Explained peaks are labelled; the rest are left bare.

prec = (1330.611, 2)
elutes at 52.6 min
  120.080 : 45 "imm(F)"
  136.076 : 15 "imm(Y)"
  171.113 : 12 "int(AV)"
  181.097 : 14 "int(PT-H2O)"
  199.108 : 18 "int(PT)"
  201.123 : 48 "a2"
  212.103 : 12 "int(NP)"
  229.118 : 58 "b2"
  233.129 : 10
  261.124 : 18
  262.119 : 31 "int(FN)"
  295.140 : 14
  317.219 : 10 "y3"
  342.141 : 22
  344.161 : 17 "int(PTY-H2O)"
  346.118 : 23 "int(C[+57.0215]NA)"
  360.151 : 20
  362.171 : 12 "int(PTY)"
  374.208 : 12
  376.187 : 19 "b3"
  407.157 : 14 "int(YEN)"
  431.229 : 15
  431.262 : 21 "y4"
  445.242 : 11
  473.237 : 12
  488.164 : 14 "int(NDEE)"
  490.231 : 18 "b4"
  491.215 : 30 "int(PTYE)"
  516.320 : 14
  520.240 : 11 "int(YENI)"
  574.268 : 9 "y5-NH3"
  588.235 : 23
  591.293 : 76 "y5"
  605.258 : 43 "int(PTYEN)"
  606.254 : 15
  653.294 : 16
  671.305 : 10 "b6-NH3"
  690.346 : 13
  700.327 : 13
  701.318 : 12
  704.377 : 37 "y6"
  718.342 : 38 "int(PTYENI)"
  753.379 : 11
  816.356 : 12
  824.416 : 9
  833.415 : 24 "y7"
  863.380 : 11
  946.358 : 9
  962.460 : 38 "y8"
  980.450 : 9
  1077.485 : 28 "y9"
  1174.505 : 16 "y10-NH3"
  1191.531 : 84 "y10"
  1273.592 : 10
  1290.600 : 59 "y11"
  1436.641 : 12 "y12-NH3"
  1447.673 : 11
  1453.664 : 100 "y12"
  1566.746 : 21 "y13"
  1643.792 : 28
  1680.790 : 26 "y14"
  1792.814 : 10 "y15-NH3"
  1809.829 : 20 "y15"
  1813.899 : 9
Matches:
- DLFNPTYENIYVNDEEIC[+57.0215]NAVK, 99%
Elemental formula: C117H174N28O41S
Monoisotopic mass: 2659.2112 Da
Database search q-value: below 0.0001
Apparently also in the isolation window: SGSQIPYIGLPVSSSAYQAYSDIAGK [z=2] - 360.151 = b4, 473.237 = b5, 753.379 = y7, 824.416 = y8, 1447.673 = y14, 1643.792 = y16, 1813.899 = y18

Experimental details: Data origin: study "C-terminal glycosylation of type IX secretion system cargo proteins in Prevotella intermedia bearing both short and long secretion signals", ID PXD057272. The origin of the sample is Prevotella intermedia ATCC 25611 = DSM 20706. Conditions of this sample: strain: ATCC 25611; medium: brain-heart infusion and tryptic soy broth with hemin, vitamin K and cysteine; time: 24 h growth. Proteolysis: trypsin. What were the spectra measured on? Orbitrap Fusion Lumos.